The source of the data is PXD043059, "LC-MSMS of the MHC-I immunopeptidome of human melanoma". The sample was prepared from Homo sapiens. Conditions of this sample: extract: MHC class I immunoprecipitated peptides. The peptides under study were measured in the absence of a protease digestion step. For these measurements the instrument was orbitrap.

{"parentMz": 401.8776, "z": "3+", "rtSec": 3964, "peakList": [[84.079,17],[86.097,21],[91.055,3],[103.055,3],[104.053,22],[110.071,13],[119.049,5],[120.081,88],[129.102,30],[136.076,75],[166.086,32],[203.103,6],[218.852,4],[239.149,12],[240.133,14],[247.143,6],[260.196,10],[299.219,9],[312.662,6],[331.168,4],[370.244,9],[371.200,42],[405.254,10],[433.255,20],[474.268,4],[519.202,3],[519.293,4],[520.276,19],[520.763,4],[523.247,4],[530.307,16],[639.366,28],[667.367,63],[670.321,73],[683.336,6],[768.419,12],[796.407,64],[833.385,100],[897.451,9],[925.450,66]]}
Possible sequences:
1. RYLPHEELF (99%)
Elemental formula: C57H82N14O15 | Calculated mass: 1202.6084 Da | Error: +2.1 ppm | Matched intensity: 54% | Cleavages seen: 6 of 8 | From protein: Zinc finger protein 45 (ZNF45, Q02386) | Protein positions: 95-103 | Species: Homo sapiens | Observed mass: 1202.611 Da | Residues the ladder does not order: R1-L3
Annotated peaks: Imm-L/I (86.097), Imm-H (110.071), Imm-F (120.081), Imm-Y (136.076), y1+ (166.086), b3+ (433.255), b4+ (530.307), a5+ (639.366), b5+ (667.367), a6+ (768.419), b6+ (796.407), a7+ (897.451), b7+ (925.450)